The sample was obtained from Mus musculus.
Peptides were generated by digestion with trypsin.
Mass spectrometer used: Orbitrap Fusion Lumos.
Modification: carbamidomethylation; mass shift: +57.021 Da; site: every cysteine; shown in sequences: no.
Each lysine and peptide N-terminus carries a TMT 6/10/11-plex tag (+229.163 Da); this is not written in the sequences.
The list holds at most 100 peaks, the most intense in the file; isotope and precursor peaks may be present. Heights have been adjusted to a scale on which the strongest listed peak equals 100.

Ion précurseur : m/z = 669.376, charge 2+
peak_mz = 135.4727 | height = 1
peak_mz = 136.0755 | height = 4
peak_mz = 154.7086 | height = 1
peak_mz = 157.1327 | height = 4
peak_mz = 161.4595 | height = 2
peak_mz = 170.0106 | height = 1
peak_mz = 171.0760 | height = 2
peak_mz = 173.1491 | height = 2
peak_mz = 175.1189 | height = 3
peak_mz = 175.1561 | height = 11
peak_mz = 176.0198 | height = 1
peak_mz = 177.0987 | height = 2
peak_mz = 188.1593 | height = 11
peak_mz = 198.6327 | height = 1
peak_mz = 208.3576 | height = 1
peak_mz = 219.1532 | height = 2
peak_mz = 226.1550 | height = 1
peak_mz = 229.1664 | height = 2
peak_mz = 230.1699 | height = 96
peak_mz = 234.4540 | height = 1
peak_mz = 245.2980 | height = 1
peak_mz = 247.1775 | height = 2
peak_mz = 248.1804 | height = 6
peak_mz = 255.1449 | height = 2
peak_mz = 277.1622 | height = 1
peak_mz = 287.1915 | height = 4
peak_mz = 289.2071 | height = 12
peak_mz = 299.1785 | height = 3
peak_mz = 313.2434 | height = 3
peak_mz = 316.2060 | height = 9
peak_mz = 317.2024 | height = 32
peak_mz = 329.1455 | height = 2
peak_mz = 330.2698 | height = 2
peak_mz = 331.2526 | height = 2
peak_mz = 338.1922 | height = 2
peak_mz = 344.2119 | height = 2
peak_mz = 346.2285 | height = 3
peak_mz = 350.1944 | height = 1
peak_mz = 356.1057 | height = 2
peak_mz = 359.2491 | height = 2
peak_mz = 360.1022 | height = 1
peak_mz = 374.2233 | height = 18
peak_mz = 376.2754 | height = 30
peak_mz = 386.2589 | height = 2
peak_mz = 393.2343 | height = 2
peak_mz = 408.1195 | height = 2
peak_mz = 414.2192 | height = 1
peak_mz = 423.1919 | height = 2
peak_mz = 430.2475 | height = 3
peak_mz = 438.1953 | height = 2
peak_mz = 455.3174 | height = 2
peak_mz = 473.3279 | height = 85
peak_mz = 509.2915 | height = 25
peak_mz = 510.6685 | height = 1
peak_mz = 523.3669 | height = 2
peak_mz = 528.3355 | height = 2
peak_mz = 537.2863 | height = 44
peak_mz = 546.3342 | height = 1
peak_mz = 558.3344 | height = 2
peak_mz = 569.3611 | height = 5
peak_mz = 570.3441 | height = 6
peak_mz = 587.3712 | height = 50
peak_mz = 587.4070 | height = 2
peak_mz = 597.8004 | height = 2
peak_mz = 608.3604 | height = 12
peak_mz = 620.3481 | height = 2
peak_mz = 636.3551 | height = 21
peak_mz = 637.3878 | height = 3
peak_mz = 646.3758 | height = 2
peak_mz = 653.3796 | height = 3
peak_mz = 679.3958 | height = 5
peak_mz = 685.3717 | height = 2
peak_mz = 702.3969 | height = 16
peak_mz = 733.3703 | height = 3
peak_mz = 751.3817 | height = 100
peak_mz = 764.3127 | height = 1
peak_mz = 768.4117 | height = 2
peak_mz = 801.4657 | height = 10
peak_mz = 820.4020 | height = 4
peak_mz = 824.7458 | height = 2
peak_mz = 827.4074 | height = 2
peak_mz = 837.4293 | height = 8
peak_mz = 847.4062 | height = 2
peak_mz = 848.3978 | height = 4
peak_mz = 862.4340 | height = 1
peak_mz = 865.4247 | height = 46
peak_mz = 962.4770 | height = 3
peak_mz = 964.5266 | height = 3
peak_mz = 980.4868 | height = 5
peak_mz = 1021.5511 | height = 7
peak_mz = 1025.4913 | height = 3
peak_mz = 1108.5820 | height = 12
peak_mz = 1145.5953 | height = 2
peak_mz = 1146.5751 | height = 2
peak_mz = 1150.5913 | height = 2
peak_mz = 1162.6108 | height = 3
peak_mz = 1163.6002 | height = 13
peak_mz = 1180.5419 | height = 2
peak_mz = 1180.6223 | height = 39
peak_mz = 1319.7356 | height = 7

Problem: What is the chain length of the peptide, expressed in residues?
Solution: It has 8 residues.

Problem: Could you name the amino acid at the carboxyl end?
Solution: It is lysine (K).

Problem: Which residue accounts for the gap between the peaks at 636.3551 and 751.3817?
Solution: Peak-to-peak difference 115.0266; matches aspartate (D), residue mass 115.0269.

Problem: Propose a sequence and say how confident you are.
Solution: SGYVDNPK (confidence 0.99)

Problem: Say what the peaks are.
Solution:
- b5, 751.3817
- intact tag, 230.1699
- y2, 473.3279
- y3, 587.3712
- b6, 865.4247
- b3, 537.2863
- b1, 317.2024
- y1, 376.2754
- a3, 509.2915
- b4, 636.3551
- b2, 374.2233
- y4, 702.3969
- a4, 608.3604
- a1, 289.2071
- y5, 801.4657
- a6, 837.4293
- y7, 1021.5511
- y3-NH3, 570.3441
- y3-H2O, 569.3611
- b6-NH3, 848.3978
- immonium Y, 136.0755
- a2, 346.2285
- y6, 964.5266
- b5-H2O, 733.3703
- b7, 962.4770
- y2-H2O, 455.3174
- y4-NH3, 685.3717
- internal VDN, 329.1455
- y1-NH3, 359.2491
- b6-H2O, 847.4062

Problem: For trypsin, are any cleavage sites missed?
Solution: None present.

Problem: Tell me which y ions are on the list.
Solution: y1, y2, y3, y4, y5, y6 and y7.